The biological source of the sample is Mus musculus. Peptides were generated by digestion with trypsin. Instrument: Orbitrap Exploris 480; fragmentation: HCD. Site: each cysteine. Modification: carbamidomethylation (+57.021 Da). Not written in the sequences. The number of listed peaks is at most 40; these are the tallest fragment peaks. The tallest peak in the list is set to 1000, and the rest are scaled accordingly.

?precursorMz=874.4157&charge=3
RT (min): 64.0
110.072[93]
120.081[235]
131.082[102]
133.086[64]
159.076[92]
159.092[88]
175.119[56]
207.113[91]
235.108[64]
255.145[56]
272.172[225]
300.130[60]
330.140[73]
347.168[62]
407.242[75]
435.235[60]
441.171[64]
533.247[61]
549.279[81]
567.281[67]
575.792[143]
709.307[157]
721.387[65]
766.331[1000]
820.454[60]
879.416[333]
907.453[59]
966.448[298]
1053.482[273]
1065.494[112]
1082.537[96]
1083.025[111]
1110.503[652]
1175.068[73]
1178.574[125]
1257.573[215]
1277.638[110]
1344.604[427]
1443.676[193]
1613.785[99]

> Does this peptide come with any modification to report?
No reportable modification.

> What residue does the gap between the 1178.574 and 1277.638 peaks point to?
With a residue mass of 99.068, valine (V) matches the gap of 99.064.

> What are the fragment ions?
| m/z | ion |
|---|---|
| 110.072 | Imm-H |
| 120.081 | Imm-F |
| 131.082 | a2 |
| 159.076 | b2 |
| 159.092 | Imm-W |
| 175.119 | y1 |
| 207.113 | internal-SF-CO |
| 235.108 | internal-SF |
| 255.145 | y2-NH3 |
| 272.172 | y2 |
| 300.130 | internal-NGQ |
| 330.140 | b4 |
| 407.242 | internal-VHGI |
| 435.235 | y3 |
| 441.171 | b5-NH3 |
| 533.247 | b10++ |
| 549.279 | y4 |
| 709.307 | y5 |
| 766.331 | y6 |
| 879.416 | y7 |
| 966.448 | y8 |
| 1053.482 | y9 |
| 1065.494 | b10 |
| 1082.537 | y19++ |
| 1110.503 | y10 |
| 1175.068 | y21++ |
| 1178.574 | b11 |
| 1257.573 | y11 |
| 1277.638 | b12 |
| 1344.604 | y12 |
| 1443.676 | y13 |
| 1613.785 | y15 |

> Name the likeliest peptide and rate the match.
ASNGQWQVHGIVSFGSSLGCNYPR 99%

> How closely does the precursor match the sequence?
The error is +0.4 ppm relative to the theoretical m/z of 874.4153.

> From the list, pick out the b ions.
b2, b4, b10, b11 and b12.

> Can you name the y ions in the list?
y1, y2, y3, y4, y5, y6, y7, y8, y9, y10, y11, y12, y13, y15, y19 and y21.

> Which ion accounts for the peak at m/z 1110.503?
The annotation at m/z 1110.503 is y10, which stands for the last 10 residues (GSSLGCNYPR), charge 1+.